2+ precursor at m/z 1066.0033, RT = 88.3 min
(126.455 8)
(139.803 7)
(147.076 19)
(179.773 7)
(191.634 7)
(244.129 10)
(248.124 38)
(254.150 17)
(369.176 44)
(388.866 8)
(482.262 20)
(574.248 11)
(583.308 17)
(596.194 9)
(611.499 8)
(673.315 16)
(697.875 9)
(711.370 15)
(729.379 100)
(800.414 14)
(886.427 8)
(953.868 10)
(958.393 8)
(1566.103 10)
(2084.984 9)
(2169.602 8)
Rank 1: NVSTGDVNVEMNAAPGVDLTQ
Estimated probability: 0.90
PTMs: none; Molecular formula: C87H143N25O35S; Theoretical neutral mass: 2129.9899 Da; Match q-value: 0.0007; Protein: Keratin, type I cytoskeletal 10 (KRT10, P13645); Residues: 296-316; Organism: Homo sapiens; Observed mass: 2129.992 Da; Stretches of unproven order: N1-D6, N8-V9, E10-A13, P15-L19
Fragment ions: {"y1": 147.076, "y2": 248.124, "y7": 729.379, "y8": 800.414, "b6": 574.248, "b7": 673.315, "b9": 886.427, "y7-H2O": 711.370, "int(PGV)": 254.150, "int(PGVD)": 369.176, "int(PGVDL)": 482.262, "int(PGVDLT)": 583.308}

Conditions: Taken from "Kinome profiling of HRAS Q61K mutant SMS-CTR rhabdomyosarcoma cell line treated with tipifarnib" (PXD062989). The sample analysed here came from Homo sapiens. The sample: strain: SMS-CTR; material: rhabdomyosarcoma cell line; genotype: HRAS Q61K mutant; extract: multiplexed kinase inhibitor bead enrichment. The proteins were cleaved with trypsin. Run on Q Exactive HF, fragmented with HCD.